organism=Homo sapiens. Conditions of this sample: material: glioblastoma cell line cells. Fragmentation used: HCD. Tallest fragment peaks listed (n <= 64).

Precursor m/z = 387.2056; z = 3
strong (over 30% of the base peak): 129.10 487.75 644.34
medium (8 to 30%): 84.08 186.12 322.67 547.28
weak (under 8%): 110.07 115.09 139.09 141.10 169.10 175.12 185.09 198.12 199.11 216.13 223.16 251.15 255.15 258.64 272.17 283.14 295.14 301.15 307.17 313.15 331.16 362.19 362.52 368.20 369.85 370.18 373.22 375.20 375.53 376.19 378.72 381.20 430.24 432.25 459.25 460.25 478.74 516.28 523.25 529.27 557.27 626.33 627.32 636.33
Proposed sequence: GKDSKPSSTPR (0.99)
PTMs: none
Theoretical neutral mass: 1158.5993 Da
Error: -3.7 ppm
Matched intensity: 60%
Backbone bonds with an ion: 9 of 10
Protein's organism: Homo sapiens
Measured neutral mass: 1158.595 Da
Order not shown by the fragments: S4-K5
Peak labels: imm K-NH3 at 84.08, b2-NH3 at 169.10, y1 at 175.12, int. PS at 185.09, b2 at 186.12, int. SK-H2O at 198.12, int. TP at 199.11, int. SK at 216.13, y2-NH3 at 255.15, b5 2+ at 258.64, y2 at 272.17, b3-H2O at 283.14, b3 at 301.15, b6 2+ at 307.17, int. KDS-H2O at 313.15, y6 2+ at 322.67, int. KDS at 331.16, y10 3+ at 368.20, y3 at 373.22, parent-H2O 3+ at 381.20, y8 2+ at 430.24, int. KDSK at 459.25, y4 at 460.25, y9-H2O 2+ at 478.74, y9 2+ at 487.75, b5 at 516.28, y5-H2O at 529.27, y5 at 547.28, y6-H2O at 626.33, y6 at 644.34